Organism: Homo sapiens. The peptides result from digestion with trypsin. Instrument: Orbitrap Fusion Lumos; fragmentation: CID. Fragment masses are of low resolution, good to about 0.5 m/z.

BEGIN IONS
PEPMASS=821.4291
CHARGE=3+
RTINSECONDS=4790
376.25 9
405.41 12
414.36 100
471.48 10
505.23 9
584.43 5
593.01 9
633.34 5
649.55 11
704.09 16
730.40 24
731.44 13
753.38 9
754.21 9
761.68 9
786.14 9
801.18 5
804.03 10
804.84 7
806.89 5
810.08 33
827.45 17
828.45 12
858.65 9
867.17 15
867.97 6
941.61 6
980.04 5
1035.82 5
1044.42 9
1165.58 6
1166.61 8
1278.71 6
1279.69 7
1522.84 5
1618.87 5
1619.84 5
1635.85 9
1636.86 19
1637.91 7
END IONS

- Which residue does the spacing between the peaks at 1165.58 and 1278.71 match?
  That is a gap of 113.13, so it matches leucine or isoleucine (L/I) (residue mass 113.08).

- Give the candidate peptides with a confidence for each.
  1) LSQLEEHLSQLQDNPPQEK(tmt), probability 99%

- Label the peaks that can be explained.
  {"414.36": "y5++", "810.08": "b14-NH3++", "730.40": "y4", "827.45": "y5", "704.09": "b12++", "867.17": "b15++", "731.44": "y4 iso1", "649.55": "y9++", "471.48": "y6++", "761.68": "b13++", "1044.42": "b18++", "1635.85": "b14", "376.25": "y1", "505.23": "y2", "593.01": "y8++", "1279.69": "y9-H2O", "1165.58": "b10", "1278.71": "b11", "941.61": "y6", "633.34": "y3"}

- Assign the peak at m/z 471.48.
  Peak m/z 471.48 -> y6++: the last 6 residues (NPPQEK), charge 2+.